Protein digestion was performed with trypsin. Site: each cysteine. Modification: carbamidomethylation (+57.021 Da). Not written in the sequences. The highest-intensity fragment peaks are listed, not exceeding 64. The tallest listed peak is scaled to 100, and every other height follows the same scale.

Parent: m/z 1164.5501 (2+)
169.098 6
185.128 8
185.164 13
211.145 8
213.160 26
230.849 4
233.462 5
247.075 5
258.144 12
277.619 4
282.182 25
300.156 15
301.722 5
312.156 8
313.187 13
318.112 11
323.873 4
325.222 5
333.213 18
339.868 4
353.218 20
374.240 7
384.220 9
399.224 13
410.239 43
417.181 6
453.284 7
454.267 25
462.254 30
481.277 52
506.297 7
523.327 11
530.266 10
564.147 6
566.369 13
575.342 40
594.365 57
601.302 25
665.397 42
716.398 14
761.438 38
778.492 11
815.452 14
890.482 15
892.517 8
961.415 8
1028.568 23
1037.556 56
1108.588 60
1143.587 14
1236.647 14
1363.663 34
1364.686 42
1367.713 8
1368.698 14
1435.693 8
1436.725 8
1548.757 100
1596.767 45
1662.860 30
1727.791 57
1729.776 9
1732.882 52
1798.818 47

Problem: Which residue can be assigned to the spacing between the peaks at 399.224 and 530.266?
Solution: Between the peaks lies a gap of 131.042, matching methionine (M), for which the residue mass is 131.040.

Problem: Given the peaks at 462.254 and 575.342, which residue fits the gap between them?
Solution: A residue mass of 113.084, that of leucine or isoleucine (L/I), matches the observed gap of 113.088.

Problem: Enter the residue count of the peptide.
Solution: The peptide is 21 residues long.

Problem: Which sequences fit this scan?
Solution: {"VLADMAMNDMQAFESVLESVK": "almost certain, 99%"}

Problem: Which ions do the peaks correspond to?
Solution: 333.213 is y3 +SVK | 462.254 is y4 +E | 575.342 is y5 +L | 761.438 is y7 +SV | 890.482 is y8 +E | 1037.556 is y9 +F | 1108.588 is y10 +A | 1236.647 is y11 +Q | 1596.767 is y14 +NDM | 1727.791 is y15 +M | 1798.818 is y16 +A | 213.160 is b2 +VL | 399.224 is b4 +AD | 530.266 is b5 +M | 601.302 is b6 +A | 961.415 is b9 +MND | 185.164 is a2 | 300.156 is internal-LAD | 318.112 is internal-ADM
Likely also present: APLAQIAINAGYDGGVVVNEVQK, 2+, precursor 1163.62. Ions: 169.098 is b2 | 282.182 is b3 | 353.218 is b4 | 374.240 is y3 | 481.277 is b5 | 594.365 is b6 | 665.397 is b7 | 716.398 is y6 | 1028.568 is y10 | 1548.757 is y15 | 1732.882 is y17